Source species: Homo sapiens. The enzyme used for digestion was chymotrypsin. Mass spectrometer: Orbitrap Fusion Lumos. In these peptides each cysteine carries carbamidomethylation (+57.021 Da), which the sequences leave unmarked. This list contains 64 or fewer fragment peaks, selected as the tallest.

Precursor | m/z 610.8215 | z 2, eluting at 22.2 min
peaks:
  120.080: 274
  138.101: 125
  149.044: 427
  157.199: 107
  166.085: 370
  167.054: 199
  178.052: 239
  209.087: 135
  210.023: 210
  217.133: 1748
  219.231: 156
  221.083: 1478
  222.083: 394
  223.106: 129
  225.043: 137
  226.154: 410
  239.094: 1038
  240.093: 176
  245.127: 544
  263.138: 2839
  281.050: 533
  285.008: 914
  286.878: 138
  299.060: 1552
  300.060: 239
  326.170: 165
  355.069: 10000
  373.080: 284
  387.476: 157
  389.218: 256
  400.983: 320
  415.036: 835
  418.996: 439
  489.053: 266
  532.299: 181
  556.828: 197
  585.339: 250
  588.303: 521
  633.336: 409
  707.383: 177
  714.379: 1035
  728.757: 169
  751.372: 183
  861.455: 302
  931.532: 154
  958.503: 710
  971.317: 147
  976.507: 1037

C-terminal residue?
F (phenylalanine).

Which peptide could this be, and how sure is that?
{"PFPKYPVEPF": "99%"}

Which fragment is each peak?
120.080 [F immonium] | 166.085 [y1] | 217.133 [a2] | 245.127 [b2] | 263.138 [y2] | 326.170 [int PVE] | 389.218 [int PKY] | 585.339 [int PKYPV] | 588.303 [y5] | 633.336 [b5] | 714.379 [int PKYPVE] | 751.372 [y6] | 861.455 [y7-H2O] | 958.503 [b8] | 976.507 [y8]

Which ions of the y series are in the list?
y1, y2, y5, y6 and y8.